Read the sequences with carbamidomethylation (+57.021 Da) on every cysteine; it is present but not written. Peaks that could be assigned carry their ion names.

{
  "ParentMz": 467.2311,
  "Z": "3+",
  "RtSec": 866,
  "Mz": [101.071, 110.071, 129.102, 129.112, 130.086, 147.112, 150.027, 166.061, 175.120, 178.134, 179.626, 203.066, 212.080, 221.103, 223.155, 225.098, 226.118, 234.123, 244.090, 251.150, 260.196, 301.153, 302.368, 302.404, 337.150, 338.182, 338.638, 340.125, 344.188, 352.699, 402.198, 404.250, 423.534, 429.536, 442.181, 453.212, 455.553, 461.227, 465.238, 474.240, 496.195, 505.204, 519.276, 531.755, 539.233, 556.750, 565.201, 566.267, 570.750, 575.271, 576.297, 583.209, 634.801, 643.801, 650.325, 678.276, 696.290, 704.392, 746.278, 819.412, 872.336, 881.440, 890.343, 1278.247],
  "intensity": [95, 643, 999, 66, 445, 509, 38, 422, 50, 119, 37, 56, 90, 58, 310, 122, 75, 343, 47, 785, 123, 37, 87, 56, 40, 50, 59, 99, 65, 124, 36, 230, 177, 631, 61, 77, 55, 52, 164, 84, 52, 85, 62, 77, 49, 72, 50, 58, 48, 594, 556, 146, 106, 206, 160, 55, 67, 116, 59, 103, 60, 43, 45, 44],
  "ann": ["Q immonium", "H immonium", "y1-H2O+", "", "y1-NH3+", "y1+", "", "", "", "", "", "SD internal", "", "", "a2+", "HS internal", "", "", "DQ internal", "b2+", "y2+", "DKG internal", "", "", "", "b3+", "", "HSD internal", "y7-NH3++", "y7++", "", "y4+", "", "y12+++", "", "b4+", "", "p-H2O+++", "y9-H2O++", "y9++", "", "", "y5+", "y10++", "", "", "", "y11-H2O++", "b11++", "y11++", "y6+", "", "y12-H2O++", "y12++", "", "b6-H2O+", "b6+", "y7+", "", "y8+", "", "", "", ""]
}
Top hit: LHSDQDKGDGSLK - confident
Calculated mass: 1398.6739 Da | Precursor error: -1.7 ppm | Backbone bonds with an ion: 11 of 12 | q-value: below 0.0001 | Order taken from the database: G10-S11

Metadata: The study covers Mus musculus and Rattus norvegicus. Experimental condition: material: brain membrane fraction; treatment: none (input membranes); method: Q Exactive HF-X, HCD top25. The proteins had been digested by trypsin. These are HCD spectra.